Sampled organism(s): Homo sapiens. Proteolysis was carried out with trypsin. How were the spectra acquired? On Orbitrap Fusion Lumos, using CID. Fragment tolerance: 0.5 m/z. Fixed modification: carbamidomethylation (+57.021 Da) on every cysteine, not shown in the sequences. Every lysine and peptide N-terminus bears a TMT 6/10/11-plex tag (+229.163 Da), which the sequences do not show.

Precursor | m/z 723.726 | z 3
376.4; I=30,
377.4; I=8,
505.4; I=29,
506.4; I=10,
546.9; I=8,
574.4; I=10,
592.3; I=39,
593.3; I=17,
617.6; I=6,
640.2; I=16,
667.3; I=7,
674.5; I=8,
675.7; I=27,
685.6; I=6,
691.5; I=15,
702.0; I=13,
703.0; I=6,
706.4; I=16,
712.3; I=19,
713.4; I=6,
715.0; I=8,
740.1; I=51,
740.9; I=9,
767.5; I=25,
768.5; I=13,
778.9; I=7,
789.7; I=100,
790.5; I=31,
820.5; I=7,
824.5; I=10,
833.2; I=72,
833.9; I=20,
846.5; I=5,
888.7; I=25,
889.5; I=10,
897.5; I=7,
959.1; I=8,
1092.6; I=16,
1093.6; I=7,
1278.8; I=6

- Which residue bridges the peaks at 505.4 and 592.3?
  That is a gap of 86.9, so it matches serine (S) (residue mass 87.0).

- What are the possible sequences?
  YNFIPEVWAEVSEK - near certain, 99%

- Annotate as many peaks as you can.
  y1 (376.4) | y2 (505.4) | y3 (592.3) | y4 (691.5) | y5 (820.5) | y10^2 (702.0) | b4 (767.5) | b7 (1092.6) | b7^2 (546.9) | b8 (1278.8) | b8^2 (640.2) | b9^2 (675.7) | b10^2 (740.1) | b11^2 (789.7) | b12^2 (833.2) | b13^2 (897.5) | y3-18 (574.4) | y4-17 (674.5) | b5-18 (846.5) | b13-18^2 (888.7) | y1 M+1 (377.4) | y2 M+1 (506.4) | y3 M+1 (593.3) | b4 M+1 (768.5) | b7 M+1 (1093.6)

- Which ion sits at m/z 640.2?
  At m/z 640.2: b8^2, corresponding to the first 8 residues (YNFIPEVW), charge 2+.

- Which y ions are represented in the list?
  y1, y2, y3, y4, y5 and y10.